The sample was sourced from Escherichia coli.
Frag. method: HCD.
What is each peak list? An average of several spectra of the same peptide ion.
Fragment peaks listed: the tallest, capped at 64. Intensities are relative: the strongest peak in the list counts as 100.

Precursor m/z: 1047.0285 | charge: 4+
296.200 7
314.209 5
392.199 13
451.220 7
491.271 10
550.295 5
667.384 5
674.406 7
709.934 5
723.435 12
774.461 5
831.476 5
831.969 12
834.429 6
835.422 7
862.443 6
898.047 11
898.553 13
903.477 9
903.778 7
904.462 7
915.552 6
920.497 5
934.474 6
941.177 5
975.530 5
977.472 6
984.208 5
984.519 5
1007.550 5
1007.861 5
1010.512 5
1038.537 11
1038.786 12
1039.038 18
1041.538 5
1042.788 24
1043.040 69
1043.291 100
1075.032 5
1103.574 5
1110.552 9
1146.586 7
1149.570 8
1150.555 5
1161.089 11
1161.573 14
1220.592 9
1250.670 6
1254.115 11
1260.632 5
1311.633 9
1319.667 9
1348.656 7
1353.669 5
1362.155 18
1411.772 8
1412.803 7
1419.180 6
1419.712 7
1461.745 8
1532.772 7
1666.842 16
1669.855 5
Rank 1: Q(pyro)PLEVVRDKLTAITDW(ox)TAENVHHAIQATADELEVGMGK (confidence 0.99)
Matched intensity: 56%; Order not shown by the fragments: Q1-E4, V6-D8, K9-A12, I13-T14, N20-H22, T28-A29, E31-E33, G35-K38
Interpreted peaks:
| m/z | ion |
|---|---|
| 392.199 | y4 |
| 451.220 | b4 |
| 491.271 | y5 |
| 550.295 | b5 |
| 667.384 | b12^2+ |
| 774.461 | b14^2+ |
| 831.969 | b15^2+ |
| 835.422 | y16^2+ |
| 862.443 | y8 |
| 903.477 | b8-NH3 |
| 920.497 | b8 |
| 977.472 | y9 |
| 1010.512 | y19^2+ |
| 1042.788 | precursor-NH3^4+ |
| 1043.040 | precursor-NH3^4+ 13C |
| 1043.291 | precursor-NH3^4+ 13C2 |
| 1075.032 | y20^2+ |
| 1110.552 | y21^2+ |
| 1149.570 | y11 |
| 1150.555 | y11 13C |
| 1161.089 | y22^2+ |
| 1161.573 | y22^2+ 13C |
| 1220.592 | y12 |
| 1348.656 | y13 |
| 1461.745 | y14 |
| 1532.772 | y15 |
| 1669.855 | y16 |